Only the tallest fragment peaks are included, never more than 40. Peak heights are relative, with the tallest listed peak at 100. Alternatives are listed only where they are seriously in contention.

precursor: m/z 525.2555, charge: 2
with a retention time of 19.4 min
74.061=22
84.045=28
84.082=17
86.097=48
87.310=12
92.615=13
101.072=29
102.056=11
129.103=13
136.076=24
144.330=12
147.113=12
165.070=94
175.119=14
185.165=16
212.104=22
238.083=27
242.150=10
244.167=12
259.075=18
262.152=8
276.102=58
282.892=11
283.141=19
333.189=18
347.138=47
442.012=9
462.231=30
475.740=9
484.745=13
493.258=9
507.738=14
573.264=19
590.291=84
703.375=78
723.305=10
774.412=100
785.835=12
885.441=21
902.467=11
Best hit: M(+15.99)QAIQEASR
Confidence: 0.99
Not ruled out: nothing close
Mods: oxidation on M1
Elemental formula: C41H72N14O16S
Explained intensity: 66%
Bond coverage: 8 of 8
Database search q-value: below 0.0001
Protein match: Plectin b (LOC115567390, A0A671WSJ2)
Organism: Sparus aurata
Peak identities: y7 774.41 | y5 590.29 | y6 703.38 | b2 276.10 | Imm-L/I 86.10 | b3 347.14 | y4 462.23 | Imm-Q 101.07 | Imm-E-H2O 84.05 | b2-CH4SO 212.10 | y8-NH3 885.44 | b3-CH4SO 283.14 | y5-NH3 573.26 | b2-NH3 259.08 | y3 333.19 | y1 175.12 | Imm-E 102.06 | y8 902.47 | IQ internal 242.15 | precursor-CH4SO^2 493.26 | y2 262.15

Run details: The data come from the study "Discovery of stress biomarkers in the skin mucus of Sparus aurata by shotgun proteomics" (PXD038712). The sample material stems from Sparus aurata. The sample: material: skin mucus; treatment: hypoxia. Peptides were produced with trypsin as the protease. Analysis was carried out on Q Exactive.